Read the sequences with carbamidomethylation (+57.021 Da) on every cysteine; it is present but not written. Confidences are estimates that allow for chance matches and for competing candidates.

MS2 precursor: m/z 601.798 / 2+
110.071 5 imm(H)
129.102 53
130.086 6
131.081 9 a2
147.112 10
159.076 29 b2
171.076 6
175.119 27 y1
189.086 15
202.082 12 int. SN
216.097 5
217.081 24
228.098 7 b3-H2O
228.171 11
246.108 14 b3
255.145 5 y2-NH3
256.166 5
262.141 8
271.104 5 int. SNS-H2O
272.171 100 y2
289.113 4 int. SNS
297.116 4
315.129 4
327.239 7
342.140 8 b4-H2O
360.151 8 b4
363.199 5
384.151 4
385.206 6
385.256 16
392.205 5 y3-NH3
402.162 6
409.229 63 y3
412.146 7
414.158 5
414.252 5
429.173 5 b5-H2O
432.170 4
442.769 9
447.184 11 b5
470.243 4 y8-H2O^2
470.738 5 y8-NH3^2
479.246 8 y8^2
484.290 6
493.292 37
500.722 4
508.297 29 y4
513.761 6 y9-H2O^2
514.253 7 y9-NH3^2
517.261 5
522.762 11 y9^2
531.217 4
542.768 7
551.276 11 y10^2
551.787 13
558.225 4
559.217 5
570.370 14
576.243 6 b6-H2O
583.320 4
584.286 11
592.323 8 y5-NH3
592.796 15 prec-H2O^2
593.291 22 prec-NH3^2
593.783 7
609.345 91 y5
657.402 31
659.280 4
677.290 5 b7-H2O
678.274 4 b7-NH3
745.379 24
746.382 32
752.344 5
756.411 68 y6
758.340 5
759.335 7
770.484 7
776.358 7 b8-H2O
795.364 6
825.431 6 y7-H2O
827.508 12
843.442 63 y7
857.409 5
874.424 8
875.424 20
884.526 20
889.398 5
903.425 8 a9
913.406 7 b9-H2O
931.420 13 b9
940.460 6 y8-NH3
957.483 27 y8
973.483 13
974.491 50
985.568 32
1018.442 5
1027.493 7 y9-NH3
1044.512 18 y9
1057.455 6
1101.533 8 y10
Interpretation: TGSNSFTVHPR
How sure: 0.99
Modifications: none; Formula: C51H79N17O17; Calculated mass: 1201.5840 Da; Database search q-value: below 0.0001

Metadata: Sample from Homo sapiens. Sample details: material: retinal pigment epithelium, organelle-enriched fraction; clinical group: no AMD (Minnesota Grading System stage 1). The protease used was trypsin. Acquisition instrument: Orbitrap Fusion Lumos.